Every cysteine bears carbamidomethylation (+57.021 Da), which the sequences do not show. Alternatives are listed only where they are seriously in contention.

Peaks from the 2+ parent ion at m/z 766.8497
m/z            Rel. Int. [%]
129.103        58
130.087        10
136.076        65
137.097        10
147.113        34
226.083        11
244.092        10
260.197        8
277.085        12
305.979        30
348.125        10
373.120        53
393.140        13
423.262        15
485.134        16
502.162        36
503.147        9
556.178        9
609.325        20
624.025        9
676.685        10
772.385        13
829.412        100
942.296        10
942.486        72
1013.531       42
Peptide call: ENM(+15.99)EALGYGEYLK, very high
PTMs: oxidation on M3; Elemental formula: C67H101N15O24S; Bond coverage: 9 of 12; Source protein: Multifunctional fusion protein (msrAB, Q185V3); Residues: 304-316; Organism: Clostridioides difficile; Observed mass: 1531.685 Da; Order taken from the database: E1-N2, M3-E4, G9-E10
Assigned peaks:
129.103 → y1-H2O
130.087 → y1-NH3
136.076 → immonium Y
147.113 → y1
226.083 → b2-H2O
244.092 → b2
260.197 → y2
277.085 → int. M(+15.99)E
348.125 → int. M(+15.99)EA
373.120 → b3-H2O
423.262 → y3
502.162 → b4-H2O
503.147 → b4-NH3
609.325 → y5
772.385 → y6
829.412 → y7
942.486 → y8
1013.531 → y9

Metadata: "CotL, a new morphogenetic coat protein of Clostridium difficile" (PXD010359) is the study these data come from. Sample origin: Clostridioides difficile 630. The sample: strain: 630; material: spores; extract: total spore proteins, urea 8 M. Proteolysis: trypsin. Setup: Q Exactive HF, HCD.